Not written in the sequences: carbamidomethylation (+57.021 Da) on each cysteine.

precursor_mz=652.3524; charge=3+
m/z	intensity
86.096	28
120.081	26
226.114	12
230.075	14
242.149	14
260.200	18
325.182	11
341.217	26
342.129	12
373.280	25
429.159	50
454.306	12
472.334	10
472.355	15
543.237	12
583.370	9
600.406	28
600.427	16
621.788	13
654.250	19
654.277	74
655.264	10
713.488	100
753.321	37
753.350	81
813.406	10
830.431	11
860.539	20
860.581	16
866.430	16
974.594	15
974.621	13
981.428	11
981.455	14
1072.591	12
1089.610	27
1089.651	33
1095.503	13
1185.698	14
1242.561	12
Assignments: 86.096: immonium L/I, 120.081: immonium F, 242.149: int(LQ), 260.200: y2+, 341.217: int(QVL), 342.129: int(PED), 373.280: y3+, 429.159: b4+, 454.306: int(LQVL), 472.355: y4+, 583.370: y5-NH3+, 600.406: y5+, 654.277: b6+, 713.488: y6+, 753.350: b7+, 866.430: b8+, 974.594: y8+, 981.455: b9+, 1072.591: y9-NH3+, 1089.610: y9+, 1095.503: b10+, 1185.698: y10-NH3+, 1242.561: b11+
Ranking: {"SPEDPQVLDNFLQVLIK": 0.95}
PTMs: none
Formula: C89H143N21O28
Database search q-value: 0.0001
Source protein: [Pyruvate dehydrogenase (acetyl-transferring)] kinase isozyme 3, mitochondrial (PDK3, Q15120)
Species: Homo sapiens
Order not fixed by the main ion series: S1-D4, P5-Q6, I16-K17

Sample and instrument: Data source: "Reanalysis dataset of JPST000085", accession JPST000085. The sample was sourced from Homo sapiens. Sample conditions: strain: 585A1 induced pluripotent stem cell line; material: cells. Enzyme: trypsin. Which instrument? TripleTOF 5600.